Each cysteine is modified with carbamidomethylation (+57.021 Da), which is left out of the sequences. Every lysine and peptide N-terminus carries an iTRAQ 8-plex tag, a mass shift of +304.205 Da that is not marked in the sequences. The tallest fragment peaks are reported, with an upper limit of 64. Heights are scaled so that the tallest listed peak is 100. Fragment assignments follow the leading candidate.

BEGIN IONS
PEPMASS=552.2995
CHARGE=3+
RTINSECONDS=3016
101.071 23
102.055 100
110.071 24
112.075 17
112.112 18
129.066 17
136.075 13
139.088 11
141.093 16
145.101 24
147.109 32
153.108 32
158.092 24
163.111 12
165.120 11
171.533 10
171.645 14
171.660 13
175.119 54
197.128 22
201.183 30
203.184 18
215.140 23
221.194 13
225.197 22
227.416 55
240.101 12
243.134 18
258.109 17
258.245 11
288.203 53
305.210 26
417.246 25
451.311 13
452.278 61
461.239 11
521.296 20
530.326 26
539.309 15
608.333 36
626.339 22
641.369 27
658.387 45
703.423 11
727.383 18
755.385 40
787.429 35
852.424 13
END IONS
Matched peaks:
175.12  y1 +R
288.20  y2 +L
417.25  y3 +E
530.33  y4 +I
658.39  y5 +Q
787.43  y6 +E
452.28  b1 +F
539.31  b2 +S
626.34  b3 +S
755.39  b4 +E
158.09  y1-NH3
641.37  y5-NH3
521.30  b2-H2O
608.33  b3-H2O
215.14  int. EL-CO
243.13  int. EL
258.11  int. EQ
101.07  imm Q
102.06  imm E
305.21  intact tag
First choice: FSSELEQIELR
Conf.: very high
Chemical formula: C66[13C]7H119N18[15N]O24
Calculated monoisotopic mass: 1653.8881 Da
Mass error: -6.9 ppm
Matched intensity: 57%
Cleavages seen: 10 of 10
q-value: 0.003
Neutral mass: 1653.877 Da

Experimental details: Material from Capra hircus was analysed. Sample details: strain: Anhui white goat; material: ovary; itraq mix: prepubertal and pubertal ovaries. Proteins were digested with trypsin. The measurements were made on Q Exactive HF.